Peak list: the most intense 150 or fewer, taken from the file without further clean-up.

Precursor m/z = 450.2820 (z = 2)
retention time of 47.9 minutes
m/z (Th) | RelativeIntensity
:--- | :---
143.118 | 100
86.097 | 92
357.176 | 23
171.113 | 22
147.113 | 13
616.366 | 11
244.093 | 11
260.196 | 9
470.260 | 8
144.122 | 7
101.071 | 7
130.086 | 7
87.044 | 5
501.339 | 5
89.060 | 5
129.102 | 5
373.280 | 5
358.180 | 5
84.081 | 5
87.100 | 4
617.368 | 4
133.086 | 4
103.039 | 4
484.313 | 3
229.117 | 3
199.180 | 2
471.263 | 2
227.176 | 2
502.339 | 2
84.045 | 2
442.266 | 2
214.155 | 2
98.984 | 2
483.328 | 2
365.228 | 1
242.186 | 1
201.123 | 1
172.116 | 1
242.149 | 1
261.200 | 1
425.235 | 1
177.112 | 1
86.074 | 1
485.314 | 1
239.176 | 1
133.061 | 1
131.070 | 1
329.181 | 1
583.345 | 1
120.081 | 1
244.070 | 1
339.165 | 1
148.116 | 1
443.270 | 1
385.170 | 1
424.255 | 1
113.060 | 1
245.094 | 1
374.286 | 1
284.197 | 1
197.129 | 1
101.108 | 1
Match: GLLDQLLK, near certain
Mods: none
Error: +0.8 ppm
Intensity explained: 92%
Bonds covered: 6 of 7
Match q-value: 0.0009
Fragment ions:
ion	m/z
y1	147.113
y2	260.196
y3	373.280
y4	501.339
y5	616.366
y6++	365.228
b2	171.113
b3	284.197
y1-H2O	129.102
y1-NH3	130.086
y2-H2O	242.186
y4-H2O	483.328
y4-NH3	484.313
a2	143.118
internal LL-CO	199.180
internal LD-CO	201.123
internal QL-CO	214.155
internal LL	227.176
internal LD	229.117
internal QL	242.149
internal DQ	244.093
internal LDQ	357.176
internal LLDQ	470.260
immonium Q-NH3	84.045
immonium K-NH3	84.081
immonium L/I	86.097
immonium Q	101.071
immonium K	101.108
immonium L/I 13C	87.100
a2 13C	144.122
y1 13C	148.116
b2 13C	172.116
internal DQ 13C	245.094
y2 13C	261.200
internal LDQ 13C	358.180
y3 13C	374.286
internal LLDQ 13C	471.263
y4-NH3 13C	485.314
y4 13C	502.339
y5 13C	617.368

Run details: Cleavage enzyme: trypsin. Note that the instrument was Q Exactive.